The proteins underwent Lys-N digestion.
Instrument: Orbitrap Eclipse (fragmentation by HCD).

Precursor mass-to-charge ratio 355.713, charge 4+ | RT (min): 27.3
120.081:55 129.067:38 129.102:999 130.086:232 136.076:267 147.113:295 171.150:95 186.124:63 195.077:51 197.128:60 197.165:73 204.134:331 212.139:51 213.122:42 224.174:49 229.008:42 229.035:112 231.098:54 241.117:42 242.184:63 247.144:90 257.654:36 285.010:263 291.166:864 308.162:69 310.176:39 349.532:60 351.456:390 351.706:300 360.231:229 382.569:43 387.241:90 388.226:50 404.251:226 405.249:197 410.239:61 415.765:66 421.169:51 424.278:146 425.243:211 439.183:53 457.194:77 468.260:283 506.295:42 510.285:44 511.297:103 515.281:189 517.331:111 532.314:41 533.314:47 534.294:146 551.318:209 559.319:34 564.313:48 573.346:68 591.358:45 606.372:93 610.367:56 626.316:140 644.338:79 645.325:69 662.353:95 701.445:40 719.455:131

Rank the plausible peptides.
KEESVKLFRGVK
Assignment confidence: firm
Lower-ranked matches: none found

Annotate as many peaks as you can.
147.113 -> y1 | 606.372 -> y5 | 719.455 -> y6 | 360.231 -> y6 2+ | 424.278 -> y7 2+ | 517.331 -> y9 2+ | 559.319 -> b9 2+ | 425.243 -> b11 3+ | 129.102 -> y1-H2O | 130.086 -> y1-NH3 | 415.765 -> y7-NH3 2+ | 241.117 -> b2-NH3 | 457.194 -> b4-NH3 | 351.456 -> p-NH3 4+ | 120.081 -> immonium F | 351.706 -> p-NH3 4+ isotope
Likely also present: KLYEQLSGK, 3+, precursor 355.87. Ions: 204.134 -> y2 | 242.184 -> b2 | 291.166 -> y3 | 404.251 -> y4 | 405.249 -> b3 | 534.294 -> b4 | 662.353 -> b5